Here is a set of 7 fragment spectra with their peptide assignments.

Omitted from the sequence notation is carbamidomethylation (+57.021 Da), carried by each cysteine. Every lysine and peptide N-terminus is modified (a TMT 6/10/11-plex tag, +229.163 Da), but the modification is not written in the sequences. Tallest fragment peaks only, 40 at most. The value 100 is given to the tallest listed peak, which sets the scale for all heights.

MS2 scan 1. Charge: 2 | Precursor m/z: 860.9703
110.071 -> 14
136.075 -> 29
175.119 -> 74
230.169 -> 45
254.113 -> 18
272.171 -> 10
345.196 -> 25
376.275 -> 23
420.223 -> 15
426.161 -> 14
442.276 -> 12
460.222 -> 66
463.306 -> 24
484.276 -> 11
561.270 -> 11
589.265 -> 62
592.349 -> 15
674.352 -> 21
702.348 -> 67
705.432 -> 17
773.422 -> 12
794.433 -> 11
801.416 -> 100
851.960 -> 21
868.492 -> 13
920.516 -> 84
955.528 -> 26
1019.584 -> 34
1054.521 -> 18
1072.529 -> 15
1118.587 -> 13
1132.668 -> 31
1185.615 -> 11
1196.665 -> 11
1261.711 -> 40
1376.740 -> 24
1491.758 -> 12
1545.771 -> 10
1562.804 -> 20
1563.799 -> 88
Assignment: DDEIVPSSIVYVR [near certain, 99%]
Modifications: only the fixed ones | Chemical formula: C74[13C]4H126N17[15N]O25 | Observed mass: 1719.926 Da
Peak labels:
- y1, 175.12
- y8, 920.52
- y9, 1019.58
- y10, 1132.67
- y11, 1261.71
- y12, 1376.74
- b1, 345.20
- b2, 460.22
- b3, 589.27
- b4, 702.35
- b5, 801.42
- b8, 1072.53
- b9, 1185.62
- y3-NH3, 420.22
- b8-H2O, 1054.52
- a3, 561.27
- a4, 674.35
- a5, 773.42
- precursor-H2O++, 851.96
- internal PSSIV, 484.28
- imm. Y, 136.08
- cleaved tag, 230.17

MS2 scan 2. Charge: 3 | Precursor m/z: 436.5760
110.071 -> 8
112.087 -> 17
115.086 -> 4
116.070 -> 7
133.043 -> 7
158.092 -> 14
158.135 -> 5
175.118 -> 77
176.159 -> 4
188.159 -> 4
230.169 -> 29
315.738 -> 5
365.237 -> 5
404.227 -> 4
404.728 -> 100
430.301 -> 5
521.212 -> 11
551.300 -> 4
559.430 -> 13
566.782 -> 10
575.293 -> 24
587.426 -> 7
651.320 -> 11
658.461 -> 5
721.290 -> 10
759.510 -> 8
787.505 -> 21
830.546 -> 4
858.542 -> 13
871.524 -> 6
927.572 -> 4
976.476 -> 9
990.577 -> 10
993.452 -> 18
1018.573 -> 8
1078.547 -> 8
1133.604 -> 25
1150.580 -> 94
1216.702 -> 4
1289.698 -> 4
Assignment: KAEACDR [near certain, 99%]
Modifications: only the fixed ones | Chemical formula: C48[13C]8H96N14[15N]2O17S | Observed mass: 1306.706 Da
Peak labels:
- y1, 175.12
- y4, 521.21
- y6, 721.29
- b1, 587.43
- b2, 658.46
- b3, 787.51
- b4, 858.54
- b5, 1018.57
- b6, 1133.60
- y1-NH3, 158.09
- a1, 559.43
- a3, 759.51
- a4, 830.55
- a5, 990.58
- imm. R-NH3, 112.09
- imm. C(cam), 133.04
- cleaved tag, 230.17

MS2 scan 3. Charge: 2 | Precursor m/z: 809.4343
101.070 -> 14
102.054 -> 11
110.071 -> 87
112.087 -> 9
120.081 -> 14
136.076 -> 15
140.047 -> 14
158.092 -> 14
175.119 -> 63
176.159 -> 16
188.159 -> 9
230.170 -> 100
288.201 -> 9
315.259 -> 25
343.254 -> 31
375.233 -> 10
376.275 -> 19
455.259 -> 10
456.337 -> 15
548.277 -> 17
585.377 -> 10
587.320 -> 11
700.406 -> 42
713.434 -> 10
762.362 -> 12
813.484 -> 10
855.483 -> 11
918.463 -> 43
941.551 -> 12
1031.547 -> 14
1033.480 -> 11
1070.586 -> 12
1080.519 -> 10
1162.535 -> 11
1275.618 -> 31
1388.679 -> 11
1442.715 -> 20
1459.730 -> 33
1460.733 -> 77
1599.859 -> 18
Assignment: LLEDLQEAQSSR [near certain, 99%]
Modifications: only the fixed ones | Chemical formula: C65[13C]4H117N18[15N]O25 | Observed mass: 1616.854 Da
Peak labels:
- y1, 175.12
- y5, 548.28
- y8, 918.46
- y9, 1033.48
- y10, 1162.54
- y11, 1275.62
- b1, 343.25
- b2, 456.34
- b3, 585.38
- b4, 700.41
- b5, 813.48
- b6, 941.55
- b7, 1070.59
- y1-NH3, 158.09
- a1, 315.26
- imm. Q, 101.07
- imm. E, 102.05
- imm. R-NH3, 112.09
- cleaved tag, 230.17

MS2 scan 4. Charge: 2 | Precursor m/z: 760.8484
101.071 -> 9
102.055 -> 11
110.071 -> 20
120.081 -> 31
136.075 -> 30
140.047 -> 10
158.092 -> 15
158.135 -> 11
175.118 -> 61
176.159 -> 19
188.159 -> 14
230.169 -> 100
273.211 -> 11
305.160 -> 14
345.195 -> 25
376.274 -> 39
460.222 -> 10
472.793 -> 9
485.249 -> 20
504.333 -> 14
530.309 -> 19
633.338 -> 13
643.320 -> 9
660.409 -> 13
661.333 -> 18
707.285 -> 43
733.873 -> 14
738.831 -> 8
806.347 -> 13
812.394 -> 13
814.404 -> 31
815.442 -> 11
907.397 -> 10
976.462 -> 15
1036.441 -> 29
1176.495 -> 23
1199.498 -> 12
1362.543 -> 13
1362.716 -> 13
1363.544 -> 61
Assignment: DCSDVTEYFR [near certain, 99%]
Modifications: only the fixed ones | Chemical formula: C62[13C]4H98N15[15N]O23S | Observed mass: 1519.682 Da
Peak labels:
- y1, 175.12
- y3, 485.25
- y6, 814.40
- y9, 1176.50
- b1, 345.20
- b4, 707.29
- b5, 806.35
- b6, 907.40
- b7, 1036.44
- b8, 1199.50
- y1-NH3, 158.09
- y2-NH3, 305.16
- imm. E, 102.06
- imm. F, 120.08
- imm. Y, 136.08
- cleaved tag, 230.17

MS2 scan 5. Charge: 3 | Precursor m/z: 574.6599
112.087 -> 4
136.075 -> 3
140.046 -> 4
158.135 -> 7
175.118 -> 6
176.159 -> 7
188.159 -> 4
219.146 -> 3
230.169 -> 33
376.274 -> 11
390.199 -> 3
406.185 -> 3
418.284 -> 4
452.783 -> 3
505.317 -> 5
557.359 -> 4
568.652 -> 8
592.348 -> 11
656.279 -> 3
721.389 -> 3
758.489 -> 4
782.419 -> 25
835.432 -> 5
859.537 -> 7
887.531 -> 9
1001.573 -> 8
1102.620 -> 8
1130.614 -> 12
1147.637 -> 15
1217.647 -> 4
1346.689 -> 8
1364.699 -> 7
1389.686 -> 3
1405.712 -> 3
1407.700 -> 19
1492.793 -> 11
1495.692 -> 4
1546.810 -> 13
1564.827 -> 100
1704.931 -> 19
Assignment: GKNENESEK [near certain, 99%]
Modifications: only the fixed ones | Chemical formula: C64[13C]12H127N16[15N]3O25 | Observed mass: 1720.958 Da
Peak labels:
- y1, 376.27
- y2, 505.32
- y3, 592.35
- y4, 721.39
- y5, 835.43
- b3, 758.49
- b4, 887.53
- b5, 1001.57
- b6, 1130.61
- b7, 1217.65
- b8, 1346.69
- a4, 859.54
- a6, 1102.62
- precursor-H2O+++, 568.65
- cleaved tag, 230.17

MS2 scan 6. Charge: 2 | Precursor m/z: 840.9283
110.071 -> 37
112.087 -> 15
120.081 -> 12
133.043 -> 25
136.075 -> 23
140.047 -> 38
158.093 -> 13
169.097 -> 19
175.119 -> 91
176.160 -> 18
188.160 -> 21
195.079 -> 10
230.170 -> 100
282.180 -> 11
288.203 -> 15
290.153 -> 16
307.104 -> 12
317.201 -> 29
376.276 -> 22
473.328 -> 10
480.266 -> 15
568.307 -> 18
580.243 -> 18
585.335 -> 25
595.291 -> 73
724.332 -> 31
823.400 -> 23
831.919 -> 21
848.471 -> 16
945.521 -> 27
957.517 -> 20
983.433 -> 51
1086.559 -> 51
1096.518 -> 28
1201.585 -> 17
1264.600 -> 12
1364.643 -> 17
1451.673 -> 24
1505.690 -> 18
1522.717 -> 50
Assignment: SYDEVCLPALER [near certain, 99%]
Modifications: only the fixed ones | Chemical formula: C70[13C]4H118N17[15N]O24S | Observed mass: 1679.842 Da
Peak labels:
- y1, 175.12
- y5, 585.34
- y8, 957.52
- y9, 1086.56
- y10, 1201.59
- y11, 1364.64
- b1, 317.20
- b2, 480.27
- b3, 595.29
- b4, 724.33
- b5, 823.40
- b6, 983.43
- b7, 1096.52
- b9, 1264.60
- y1-NH3, 158.09
- y5-NH3, 568.31
- precursor-H2O++, 831.92
- internal PA, 169.10
- internal LPA, 282.18
- imm. R-NH3, 112.09
- imm. C(cam), 133.04
- imm. Y, 136.08
- cleaved tag, 230.17

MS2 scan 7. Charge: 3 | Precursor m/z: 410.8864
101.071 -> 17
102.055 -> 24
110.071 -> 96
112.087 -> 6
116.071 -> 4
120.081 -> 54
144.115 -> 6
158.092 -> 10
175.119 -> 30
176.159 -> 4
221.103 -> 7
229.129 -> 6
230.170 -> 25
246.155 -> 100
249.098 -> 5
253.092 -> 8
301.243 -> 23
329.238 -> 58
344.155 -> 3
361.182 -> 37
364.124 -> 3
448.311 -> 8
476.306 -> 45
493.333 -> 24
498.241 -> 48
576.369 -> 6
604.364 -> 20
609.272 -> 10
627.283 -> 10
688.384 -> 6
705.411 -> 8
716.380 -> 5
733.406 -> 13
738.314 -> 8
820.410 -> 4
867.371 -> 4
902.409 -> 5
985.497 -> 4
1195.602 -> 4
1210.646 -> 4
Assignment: VFQEHDAR [near certain, 99%]
Modifications: only the fixed ones | Chemical formula: C51[13C]4H84N15[15N]O16 | Observed mass: 1229.637 Da
Peak labels:
- y1, 175.12
- y2, 246.16
- y3, 361.18
- y4, 498.24
- y5, 627.28
- y7, 902.41
- b1, 329.24
- b2, 476.31
- b3, 604.36
- b4, 733.41
- b6, 985.50
- y1-NH3, 158.09
- y2-NH3, 229.13
- y3-NH3, 344.16
- y5-H2O, 609.27
- y6-NH3, 738.31
- b4-NH3, 716.38
- a1, 301.24
- a2, 448.31
- a3, 576.37
- a4, 705.41
- internal HD, 253.09
- imm. Q, 101.07
- imm. E, 102.06
- imm. H, 110.07
- imm. R-NH3, 112.09
- imm. F, 120.08
- cleaved tag, 230.17

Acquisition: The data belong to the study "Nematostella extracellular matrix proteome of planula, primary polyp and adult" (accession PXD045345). Biological source: Nematostella vectensis. Proteins were digested with trypsin. Mass spectrometer: Q Exactive.